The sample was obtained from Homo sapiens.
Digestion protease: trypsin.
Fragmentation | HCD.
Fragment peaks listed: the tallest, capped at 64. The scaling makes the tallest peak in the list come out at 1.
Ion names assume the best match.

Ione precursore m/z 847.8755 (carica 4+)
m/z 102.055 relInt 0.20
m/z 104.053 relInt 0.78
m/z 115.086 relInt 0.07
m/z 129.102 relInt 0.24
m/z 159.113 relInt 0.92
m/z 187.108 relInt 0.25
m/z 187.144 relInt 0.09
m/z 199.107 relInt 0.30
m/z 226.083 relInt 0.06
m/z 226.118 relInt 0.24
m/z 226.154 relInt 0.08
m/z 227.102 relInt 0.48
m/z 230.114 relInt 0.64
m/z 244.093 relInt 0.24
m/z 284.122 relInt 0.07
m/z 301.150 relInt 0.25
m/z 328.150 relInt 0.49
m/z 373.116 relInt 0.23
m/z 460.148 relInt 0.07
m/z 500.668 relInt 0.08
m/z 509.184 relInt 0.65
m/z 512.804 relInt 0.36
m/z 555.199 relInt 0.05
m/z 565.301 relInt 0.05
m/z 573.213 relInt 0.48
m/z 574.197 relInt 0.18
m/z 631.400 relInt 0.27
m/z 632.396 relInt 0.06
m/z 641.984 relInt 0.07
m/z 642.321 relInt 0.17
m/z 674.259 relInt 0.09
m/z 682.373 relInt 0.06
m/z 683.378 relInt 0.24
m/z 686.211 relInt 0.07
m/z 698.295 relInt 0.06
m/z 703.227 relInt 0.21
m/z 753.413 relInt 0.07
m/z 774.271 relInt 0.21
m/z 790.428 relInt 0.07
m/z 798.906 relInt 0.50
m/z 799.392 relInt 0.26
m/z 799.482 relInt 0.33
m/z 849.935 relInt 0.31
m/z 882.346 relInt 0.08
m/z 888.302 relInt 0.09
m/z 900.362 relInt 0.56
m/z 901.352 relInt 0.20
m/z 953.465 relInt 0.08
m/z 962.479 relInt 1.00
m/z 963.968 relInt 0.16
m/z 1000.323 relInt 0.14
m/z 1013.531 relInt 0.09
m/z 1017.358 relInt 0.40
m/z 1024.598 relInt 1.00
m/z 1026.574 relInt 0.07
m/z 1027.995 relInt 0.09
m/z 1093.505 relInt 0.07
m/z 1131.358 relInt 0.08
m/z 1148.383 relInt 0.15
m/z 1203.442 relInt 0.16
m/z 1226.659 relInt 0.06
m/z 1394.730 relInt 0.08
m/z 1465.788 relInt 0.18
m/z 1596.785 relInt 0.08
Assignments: [(102.06, "immonium E"), (104.05, "immonium M"), (129.10, "y1-H2O"), (159.11, "a2"), (187.11, "b2"), (328.15, "PET internal"), (373.12, "PC[+57.0215]D internal"), (460.15, "PC[+57.0215]DS internal"), (512.80, "y9²⁺"), (573.21, "PTGDSD internal"), (631.40, "y5"), (641.98, "y18³⁺"), (642.32, "y18³⁺+i"), (798.91, "y15²⁺"), (799.48, "y7"), (953.47, "y18-H2O²⁺"), (962.48, "y18²⁺"), (1024.60, "y9"), (1028.00, "y19²⁺"), (1093.51, "y20²⁺"), (1203.44, "b11"), (1226.66, "y11"), (1596.79, "y15")]
Sequences that fit:
1) SVPC[+57.0215]DSNEANEMMPETPTGDSDPQPAPKKMK (0.90)
Modifications: carbamidomethylation on C4 | Mass error: +0.0 ppm | Organism: Homo sapiens | Observed mass: 3387.473 Da